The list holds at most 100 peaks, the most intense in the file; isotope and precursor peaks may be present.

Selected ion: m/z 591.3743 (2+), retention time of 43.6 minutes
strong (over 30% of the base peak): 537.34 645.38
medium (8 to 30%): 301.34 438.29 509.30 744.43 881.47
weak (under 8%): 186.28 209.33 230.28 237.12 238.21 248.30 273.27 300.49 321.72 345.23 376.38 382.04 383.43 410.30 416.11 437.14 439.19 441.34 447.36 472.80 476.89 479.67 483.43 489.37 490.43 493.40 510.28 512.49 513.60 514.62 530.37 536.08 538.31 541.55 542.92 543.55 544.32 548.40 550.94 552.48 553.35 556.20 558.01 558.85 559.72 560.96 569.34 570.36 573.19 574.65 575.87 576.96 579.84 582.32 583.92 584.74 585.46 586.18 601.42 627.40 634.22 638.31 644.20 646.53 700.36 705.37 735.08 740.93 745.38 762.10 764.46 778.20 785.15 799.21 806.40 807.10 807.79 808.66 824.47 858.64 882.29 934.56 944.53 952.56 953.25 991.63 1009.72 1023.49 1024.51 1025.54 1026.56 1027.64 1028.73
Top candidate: (+229.16)-AHVPTAK(+229.16) (confidence 99%)
Modifications: a TMT 6/10/11-plex tag on the N-terminus and a TMT 6/10/11-plex tag on K7
Molecular formula: C48[13C]8H94N12[15N]2O13
Precursor mass error: +0.6 ppm
Bonds covered: 5 of 6
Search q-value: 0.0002
Measured neutral mass: 1180.734 Da
Residues the ladder does not order: P4-T5
Assigned peaks:
m/z 273.27: a1
m/z 301.34: b1
m/z 376.38: y1
m/z 410.30: a2
m/z 438.29: b2
m/z 439.19: b2 iso1
m/z 447.36: y2
m/z 509.30: a3
m/z 537.34: b3
m/z 538.31: b3 iso1
m/z 582.32: prec-H2O++
m/z 645.38: y4
m/z 646.53: y4 iso1
m/z 744.43: y5
m/z 745.38: y5 iso1
m/z 881.47: y6
m/z 882.29: y6 iso1

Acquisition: The analysed material came from Paratrimastix pyriformis. The protease here was trypsin. Fragmentation: CID; instrument: Orbitrap Fusion. Fragment m/z values are accurate only to about 0.5.